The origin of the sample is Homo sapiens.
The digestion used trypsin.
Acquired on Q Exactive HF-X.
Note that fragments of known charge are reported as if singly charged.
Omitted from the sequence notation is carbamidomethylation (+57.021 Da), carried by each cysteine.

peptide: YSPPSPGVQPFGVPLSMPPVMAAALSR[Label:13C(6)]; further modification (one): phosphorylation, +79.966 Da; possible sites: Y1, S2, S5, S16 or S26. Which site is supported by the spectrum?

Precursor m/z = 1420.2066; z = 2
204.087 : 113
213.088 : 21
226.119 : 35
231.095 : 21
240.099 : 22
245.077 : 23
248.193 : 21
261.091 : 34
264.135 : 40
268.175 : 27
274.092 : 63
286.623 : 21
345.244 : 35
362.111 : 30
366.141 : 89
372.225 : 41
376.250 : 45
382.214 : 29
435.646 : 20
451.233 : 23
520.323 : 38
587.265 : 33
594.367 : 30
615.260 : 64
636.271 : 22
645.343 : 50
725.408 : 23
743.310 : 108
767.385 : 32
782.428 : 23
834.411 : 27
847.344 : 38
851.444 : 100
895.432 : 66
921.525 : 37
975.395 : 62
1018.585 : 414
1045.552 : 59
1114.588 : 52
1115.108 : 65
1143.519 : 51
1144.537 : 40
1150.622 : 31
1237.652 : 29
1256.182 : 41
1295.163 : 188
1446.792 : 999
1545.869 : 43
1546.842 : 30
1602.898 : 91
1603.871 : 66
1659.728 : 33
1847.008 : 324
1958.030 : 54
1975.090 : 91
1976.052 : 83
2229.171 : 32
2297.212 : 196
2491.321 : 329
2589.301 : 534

S5 is the site: YSPPS[Phospho]PGVQPFGVPLSMPPVMAAALSR[Label:13C(6)]. On the basis of y(25)²⁺ at 1295.163 and y(25) at 2589.301, the site that fits is S5, not S2. y(25)²⁺ at 1295.163 and y(25) at 2589.301 can be matched with the modification on S5, but not with it on Y1. y(14) at 1446.792, y(16) at 1602.898 and y(18) at 1847.008 can be matched with the modification on S5, but not with it on S16.

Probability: 99%
Fragment annotation: 268.175 (y(2)); 594.367 (y(6)); 725.408 (y(7)); 921.525 (y(9)); 1018.585 (y(10)); 1446.792 (y(14)); 1545.869 (y(15)); 1602.898 (y(16)); 1847.008 (y(18)); 1975.090 (y(19)); 1114.588 (y(22)²⁺); 2589.301 (y(25)); 1295.163 (y(25)²⁺); 1958.030 (y(19)-NH3); 2297.212 (y(23)-H3PO4); 2491.321 (y(25)-H3PO4); 767.385 (b(8)-H3PO4); 847.344 (b(8)-H2O); 895.432 (b(9)-H3PO4); 975.395 (b(9)-H2O); 226.119 (internal QP); 362.111 (internal PPS[Phospho]); 615.260 (internal PPS[Phospho]PGV)